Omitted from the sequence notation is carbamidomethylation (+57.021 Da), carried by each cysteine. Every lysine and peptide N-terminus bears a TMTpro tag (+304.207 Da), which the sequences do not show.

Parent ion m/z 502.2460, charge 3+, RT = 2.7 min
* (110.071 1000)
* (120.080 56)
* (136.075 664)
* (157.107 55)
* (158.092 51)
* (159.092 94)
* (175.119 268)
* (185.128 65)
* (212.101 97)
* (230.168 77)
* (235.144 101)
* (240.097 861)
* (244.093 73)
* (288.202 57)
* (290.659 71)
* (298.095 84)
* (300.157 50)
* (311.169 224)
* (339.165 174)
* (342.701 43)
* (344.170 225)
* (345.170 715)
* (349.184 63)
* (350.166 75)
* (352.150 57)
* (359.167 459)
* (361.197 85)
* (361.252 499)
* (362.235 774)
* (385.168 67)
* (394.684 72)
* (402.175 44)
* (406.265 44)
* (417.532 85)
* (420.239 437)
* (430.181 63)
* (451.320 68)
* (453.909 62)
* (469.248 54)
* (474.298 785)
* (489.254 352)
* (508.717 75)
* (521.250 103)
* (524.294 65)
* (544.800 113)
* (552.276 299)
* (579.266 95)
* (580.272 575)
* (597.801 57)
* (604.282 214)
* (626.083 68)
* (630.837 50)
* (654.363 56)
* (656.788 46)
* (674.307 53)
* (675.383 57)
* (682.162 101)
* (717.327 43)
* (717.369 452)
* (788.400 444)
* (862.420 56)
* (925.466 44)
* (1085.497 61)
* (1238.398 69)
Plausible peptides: {"DCHALDQWR": 0.99}
Formula: C58[13C]7H98N18[15N]2O19S
Precursor error: -3.4 ppm
Bond coverage: 8 of 8
From protein: Arf-GAP with Rho-GAP domain, ANK repeat and PH domain-containing protein 2 (ARAP2, Q8WZ64)
Organism: Homo sapiens
Stretches of unproven order: none
Matched peaks:
110.07 H immonium
157.11 y1-H2O
158.09 y1-NH3
159.09 W immonium
175.12 y1
185.13 internal-AL
244.09 internal-DQ
298.10 internal-CH
300.16 internal-ALD
344.17 y2-NH3
350.17 b3-H2O^2+
359.17 b3^2+
361.20 y2
394.68 b4^2+
420.24 b1
489.25 y3
552.28 a2
580.27 b2
604.28 y4
717.33 b3
717.37 y5
788.40 y6
925.47 y7
1085.50 y8

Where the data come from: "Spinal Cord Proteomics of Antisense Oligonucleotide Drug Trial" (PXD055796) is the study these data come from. The sample material stems from Homo sapiens. The sample: run type: fraction series; material: spinal cord tissue; extract: high-pH reversed-phase peptide fraction; fraction: 55. For digestion, trypsin was used. MS instrument: Orbitrap Astral | fragmentation: HCD.